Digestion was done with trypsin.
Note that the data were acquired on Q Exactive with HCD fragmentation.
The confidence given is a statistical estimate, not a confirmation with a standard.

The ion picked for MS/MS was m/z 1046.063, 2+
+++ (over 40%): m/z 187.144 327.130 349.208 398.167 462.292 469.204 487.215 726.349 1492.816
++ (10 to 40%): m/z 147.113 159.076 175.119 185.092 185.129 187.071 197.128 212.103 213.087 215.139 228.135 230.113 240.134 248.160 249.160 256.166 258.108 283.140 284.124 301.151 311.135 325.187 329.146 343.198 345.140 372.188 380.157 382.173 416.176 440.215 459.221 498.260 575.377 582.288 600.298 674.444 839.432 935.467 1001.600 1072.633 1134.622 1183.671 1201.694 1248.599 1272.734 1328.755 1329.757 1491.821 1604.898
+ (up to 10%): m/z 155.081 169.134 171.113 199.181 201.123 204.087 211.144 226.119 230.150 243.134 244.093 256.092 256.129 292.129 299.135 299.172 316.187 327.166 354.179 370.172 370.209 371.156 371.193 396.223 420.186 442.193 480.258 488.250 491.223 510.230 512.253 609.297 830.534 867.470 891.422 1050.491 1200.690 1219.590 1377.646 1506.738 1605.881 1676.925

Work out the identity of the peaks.
y1 +K at 147.113, y2 +T at 248.160, y3 +T at 349.208, y4 +I at 462.292, y5 +I at 575.377, y6 +V at 674.444, y8 +GV at 830.534, y10 +GN at 1001.600, y11 +A at 1072.633, y12 +Q at 1200.690, y14 +GA at 1328.755, y15 +Y at 1491.821, y16 +I at 1604.898, b2 +DA at 187.071, b3 +A at 258.108, b4 +S at 345.140, b5 +A at 416.176, b6 +A at 487.215, b7 +I at 600.298, b10 +YGA at 891.422, y2-H2O at 230.150, y12-NH3 at 1183.671, b4-H2O at 327.130, b5-H2O at 398.167, b6-H2O at 469.204, b7-H2O at 582.288, a2 at 159.076, a3 at 230.113, a6 at 459.221, int(AI) at 185.129, int(IT-CO) at 187.144, int(IT-H2O) at 197.128, int(IT) at 215.139, int(AAI) at 256.166, int(YGA) at 292.129, int(AASA) at 301.151, int(ITT) at 316.187, int(SAAI) at 343.198, int(NGVV) at 370.209, int(YGAQ) at 420.186, y14 iso1 at 1329.757, y15 iso1 at 1492.816

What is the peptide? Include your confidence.
DAASAAIYGAQAGNGVVIITTK, high

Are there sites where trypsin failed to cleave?
Zero missed sites.

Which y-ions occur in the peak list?
y1, y2, y3, y4, y5, y6, y8, y10, y11, y12, y14, y15 and y16.

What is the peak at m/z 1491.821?
The ion y15 gives the peak at m/z 1491.821; it corresponds to the last 15 residues (YGAQAGNGVVIITTK), charge 1+.

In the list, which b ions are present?
b2, b3, b4, b5, b6, b7 and b10.